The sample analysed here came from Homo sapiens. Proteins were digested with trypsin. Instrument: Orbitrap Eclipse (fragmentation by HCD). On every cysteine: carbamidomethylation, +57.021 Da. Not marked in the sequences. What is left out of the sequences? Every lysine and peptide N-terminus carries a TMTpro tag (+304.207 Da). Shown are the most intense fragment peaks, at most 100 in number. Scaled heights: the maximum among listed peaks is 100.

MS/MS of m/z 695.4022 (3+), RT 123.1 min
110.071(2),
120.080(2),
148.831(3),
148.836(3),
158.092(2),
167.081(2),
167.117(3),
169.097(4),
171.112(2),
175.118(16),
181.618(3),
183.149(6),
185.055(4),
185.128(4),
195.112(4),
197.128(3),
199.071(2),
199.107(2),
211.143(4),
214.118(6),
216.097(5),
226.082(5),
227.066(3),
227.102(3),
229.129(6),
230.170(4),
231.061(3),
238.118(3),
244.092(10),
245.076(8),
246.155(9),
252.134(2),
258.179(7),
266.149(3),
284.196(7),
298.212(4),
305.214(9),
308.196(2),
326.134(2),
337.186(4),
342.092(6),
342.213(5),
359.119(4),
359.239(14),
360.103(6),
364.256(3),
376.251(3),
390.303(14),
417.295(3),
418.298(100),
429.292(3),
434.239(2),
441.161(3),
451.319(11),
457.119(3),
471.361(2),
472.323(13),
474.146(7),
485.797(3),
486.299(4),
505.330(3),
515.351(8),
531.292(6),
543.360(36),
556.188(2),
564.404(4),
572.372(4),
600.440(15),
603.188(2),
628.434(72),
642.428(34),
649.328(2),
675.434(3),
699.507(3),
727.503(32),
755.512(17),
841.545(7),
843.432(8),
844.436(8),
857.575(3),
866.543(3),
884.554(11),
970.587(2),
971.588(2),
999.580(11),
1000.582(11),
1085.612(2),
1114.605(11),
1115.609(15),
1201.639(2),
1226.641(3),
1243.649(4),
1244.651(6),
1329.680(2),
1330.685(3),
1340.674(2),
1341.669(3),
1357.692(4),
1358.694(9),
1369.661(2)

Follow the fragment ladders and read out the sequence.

The precursor ion at m/z 695.4022 carries charge 3+, so its neutral mass is 2083.185 Da.

y ions: C-terminus first, starting mass water plus a proton (19.018):
y1 175.118: +156.100 = R
y2 246.155: +71.037 = A
y3 359.239: +113.084 = L/I
y4 472.323: +113.084 = L/I
y5 543.360: +71.037 = A
y6 642.428: +99.068 = V
y7 755.512: +113.084 = L/I
y8 884.554: +129.042 = E
y9 999.580: +115.026 = D
y10 1114.605: +115.025 = D
y11 1243.649: +129.044 = E
y12 1357.692: +114.043 = N
Interval from the last y ion to the full peptide (MH+): 726.50 = a stretch that the mass alone does not identify

b ions, from the N-terminus, starting at a proton (1.007):
b1 418.298: +417.291 = L/I with the terminal +304.21
b2 515.351: +97.053 = P
b3 628.434: +113.083 = L/I
b4 727.503: +99.069 = V
b5 841.545: +114.042 = N
b6 970.587: +129.042 = E
b7 1085.612: +115.025 = D
b9 1329.680: +244.068 = possibly D + E (order not shown)

The match is the peptide LPIVNEDDELVAIIAR. Its calculated mass is 2083.185 Da. Telling L from I takes more than these masses.

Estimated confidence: 0.99
Matched peaks: y1-NH3 at 158.092, int. VA at 171.112, y1 at 175.118, int. PI-CO at 183.149, int. AI at 185.128, int. PI at 211.143, int. VN at 214.118, int. NE-CO at 216.097, int. NE-H2O at 226.082, int. ED-H2O at 227.066, y2-NH3 at 229.129, int. DD at 231.061, int. NE at 244.092, int. ED at 245.076, y2 at 246.155, int. LVA at 284.196, int. AII at 298.212, tag ion at 305.214, int. EDD-H2O at 342.092, y3-NH3 at 342.213, int. NED at 359.119, y3 at 359.239, int. EDD at 360.103, a1 at 390.303, b1 at 418.298, y4 at 472.323, int. NEDD at 474.146, b2 at 515.351, y5 at 543.360, a3 at 600.440, b3 at 628.434, y6 at 642.428, a4 at 699.507, b4 at 727.503, y7 at 755.512, b5 at 841.545, y8-H2O at 866.543, y8 at 884.554, b6 at 970.587, b6 13C at 971.588, y9 at 999.580, y9 13C at 1000.582, b7 at 1085.612, y10 at 1114.605, y10 13C at 1115.609, y11 at 1243.649, y11 13C at 1244.651, b9 at 1329.680, b9 13C at 1330.685, y12-NH3 at 1340.674, y12-NH3 13C at 1341.669, y12 at 1357.692